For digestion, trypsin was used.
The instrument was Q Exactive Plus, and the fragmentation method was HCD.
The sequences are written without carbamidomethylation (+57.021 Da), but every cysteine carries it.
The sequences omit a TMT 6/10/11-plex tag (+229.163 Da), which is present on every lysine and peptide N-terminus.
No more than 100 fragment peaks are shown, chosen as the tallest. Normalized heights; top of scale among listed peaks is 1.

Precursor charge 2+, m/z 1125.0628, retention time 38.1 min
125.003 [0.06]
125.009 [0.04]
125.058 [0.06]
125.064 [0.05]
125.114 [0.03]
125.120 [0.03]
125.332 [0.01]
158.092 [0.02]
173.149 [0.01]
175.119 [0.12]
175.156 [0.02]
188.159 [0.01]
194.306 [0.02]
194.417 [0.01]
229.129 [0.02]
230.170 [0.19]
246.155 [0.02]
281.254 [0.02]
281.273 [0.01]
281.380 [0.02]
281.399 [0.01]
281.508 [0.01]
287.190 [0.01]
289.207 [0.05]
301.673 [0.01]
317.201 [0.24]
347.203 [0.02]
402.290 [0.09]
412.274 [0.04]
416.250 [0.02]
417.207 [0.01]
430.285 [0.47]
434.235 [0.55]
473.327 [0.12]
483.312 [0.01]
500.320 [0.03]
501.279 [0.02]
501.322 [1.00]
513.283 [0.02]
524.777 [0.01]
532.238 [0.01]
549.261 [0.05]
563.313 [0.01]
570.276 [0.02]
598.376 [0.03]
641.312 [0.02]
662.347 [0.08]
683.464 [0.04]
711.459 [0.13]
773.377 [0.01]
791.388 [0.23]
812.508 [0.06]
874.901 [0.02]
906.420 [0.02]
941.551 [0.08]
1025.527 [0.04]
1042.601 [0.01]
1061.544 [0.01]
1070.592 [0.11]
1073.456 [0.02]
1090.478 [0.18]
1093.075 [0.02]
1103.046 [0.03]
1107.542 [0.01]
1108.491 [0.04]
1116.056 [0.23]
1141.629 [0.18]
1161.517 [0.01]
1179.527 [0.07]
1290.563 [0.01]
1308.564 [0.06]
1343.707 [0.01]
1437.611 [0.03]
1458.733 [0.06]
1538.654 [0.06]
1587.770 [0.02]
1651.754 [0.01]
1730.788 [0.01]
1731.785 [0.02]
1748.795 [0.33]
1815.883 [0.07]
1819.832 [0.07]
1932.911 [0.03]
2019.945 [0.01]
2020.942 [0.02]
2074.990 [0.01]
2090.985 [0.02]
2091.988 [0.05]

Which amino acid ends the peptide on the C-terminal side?
Arginine, written R.

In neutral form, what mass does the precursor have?
2248.111 Da = 2 × (m/z − 1.00728).

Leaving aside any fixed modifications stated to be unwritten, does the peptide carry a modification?
Yes. Modification(s): oxidation on W10.

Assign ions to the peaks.
175.119 is y(1) +R | 246.155 is y(2) +A | 347.203 is y(3) +T | 434.235 is y(4) +S | 549.261 is y(5) +D | 662.347 is y(6) +I | 791.388 is y(7) +E | 906.420 is y(8) +D | 1108.491 is y(9) +W[+15.9949] | 1179.527 is y(10) +A | 1308.564 is y(11) +E | 1437.611 is y(12) +E | 1538.654 is y(13) +T | 1651.754 is y(14) +I | 1748.795 is y(15) +P | 874.901 is y(15) 2+ | 1819.832 is y(16) +A | 1932.911 is y(17) +L | 317.201 is b(1) +S | 430.285 is b(2) +L | 501.322 is b(3) +A | 598.376 is b(4) +P | 711.459 is b(5) +I | 812.508 is b(6) +T | 941.551 is b(7) +E | 1070.592 is b(8) +E | 1141.629 is b(9) +A | 1343.707 is b(10) +W[+15.9949] | 1458.733 is b(11) +D | 1587.770 is b(12) +E | 1815.883 is b(14) +ID | 2074.990 is b(17) +STA | 158.092 is y(1)-NH3 | 229.129 is y(2)-NH3 | 417.207 is y(4)-NH3 | 532.238 is y(5)-NH3 | 773.377 is y(7)-H2O | 1090.478 is y(9)-H2O | 1161.517 is y(10)-H2O | 1290.563 is y(11)-H2O | 1730.788 is y(15)-H2O | 412.274 is b(2)-H2O | 483.312 is b(3)-H2O | 289.207 is a(1) | 402.290 is a(2) | 473.327 is a(3) | 683.464 is a(5) | 1042.601 is a(8) | 1116.056 is prec-H2O 2+ | 570.276 is internal PITEE | 641.312 is internal PITEEA | 230.170 is cleaved tag | 1731.785 is y(15)-H2O iso1

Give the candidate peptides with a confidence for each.
SLAPITEEAW[+15.9949]DEIDSTAR
Conf.: 90%
Close rivals: none

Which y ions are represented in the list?
y1, y2, y3, y4, y5, y6, y7, y8, y9, y10, y11, y12, y13, y14, y15, y16 and y17.

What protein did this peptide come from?
Bacteriocin (DQK91_03030, A0A6P1ZMJ8), residues 7 to 24.

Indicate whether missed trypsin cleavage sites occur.
No, none.

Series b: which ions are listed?
b1, b2, b3, b4, b5, b6, b7, b8, b9, b10, b11, b12, b14 and b17.